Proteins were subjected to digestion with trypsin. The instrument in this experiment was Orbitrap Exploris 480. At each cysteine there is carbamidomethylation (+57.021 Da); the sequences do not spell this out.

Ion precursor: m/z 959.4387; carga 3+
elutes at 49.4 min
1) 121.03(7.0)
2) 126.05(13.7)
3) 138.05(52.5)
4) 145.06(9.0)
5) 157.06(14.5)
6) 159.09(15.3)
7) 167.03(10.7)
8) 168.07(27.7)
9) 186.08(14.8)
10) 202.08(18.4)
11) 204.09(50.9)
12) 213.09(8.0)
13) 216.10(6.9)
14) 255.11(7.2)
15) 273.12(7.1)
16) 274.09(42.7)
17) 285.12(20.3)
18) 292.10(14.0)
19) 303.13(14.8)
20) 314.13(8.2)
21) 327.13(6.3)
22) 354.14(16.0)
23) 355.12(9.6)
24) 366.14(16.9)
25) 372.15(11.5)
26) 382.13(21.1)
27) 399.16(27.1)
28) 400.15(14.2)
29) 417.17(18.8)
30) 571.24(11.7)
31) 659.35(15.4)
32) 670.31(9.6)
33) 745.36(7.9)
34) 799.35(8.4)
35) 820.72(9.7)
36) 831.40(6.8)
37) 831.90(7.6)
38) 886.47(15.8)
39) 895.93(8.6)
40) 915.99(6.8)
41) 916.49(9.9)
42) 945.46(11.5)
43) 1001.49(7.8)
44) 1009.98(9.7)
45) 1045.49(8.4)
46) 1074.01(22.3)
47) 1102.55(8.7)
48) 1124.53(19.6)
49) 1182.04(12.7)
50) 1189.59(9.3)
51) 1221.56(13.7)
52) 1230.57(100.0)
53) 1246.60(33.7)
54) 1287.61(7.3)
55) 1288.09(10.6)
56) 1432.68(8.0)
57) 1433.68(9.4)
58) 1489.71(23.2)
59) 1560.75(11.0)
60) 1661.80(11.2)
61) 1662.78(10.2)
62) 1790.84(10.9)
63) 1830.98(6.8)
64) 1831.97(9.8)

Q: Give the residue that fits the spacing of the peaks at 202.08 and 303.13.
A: The observed gap, 101.05, agrees with the residue mass of threonine (T), 101.05.

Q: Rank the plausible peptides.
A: SGGTNPDTGAEVETAGWGSTDNLGSRPDK
ID confidence: 99%

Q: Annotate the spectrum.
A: y6 = 659.35 | y8 = 886.47 | y9 = 1001.49 | y10 = 1102.55 | y11 = 1189.59 | y12 = 1246.60 | y13 = 1432.68 | y14 = 1489.71 | y14^2+ = 745.36 | y15 = 1560.75 | y16 = 1661.80 | y16^2+ = 831.40 | y17 = 1790.84 | y17^2+ = 895.93 | y18^2+ = 945.46 | y19^2+ = 1009.98 | y20^2+ = 1045.49 | y21^2+ = 1074.01 | y22^2+ = 1124.53 | y23^2+ = 1182.04 | y24^2+ = 1230.57 | b2 = 145.06 | b3 = 202.08 | b4 = 303.13 | b5 = 417.17 | y24-18^2+ = 1221.56 | b4-18 = 285.12 | b5-18 = 399.16 | b5-17 = 400.15 | int. PD = 213.09 | int. GTN-18 = 255.11 | int. GTN = 273.12 | int. PDT = 314.13 | int. NPD = 327.13 | int. PDTGAE = 571.24 | imm(W) = 159.09 | y16^2+ 13C = 831.90 | y13 13C = 1433.68

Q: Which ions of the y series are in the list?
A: y6, y8, y9, y10, y11, y12, y13, y14, y15, y16, y17, y18, y19, y20, y21, y22, y23 and y24.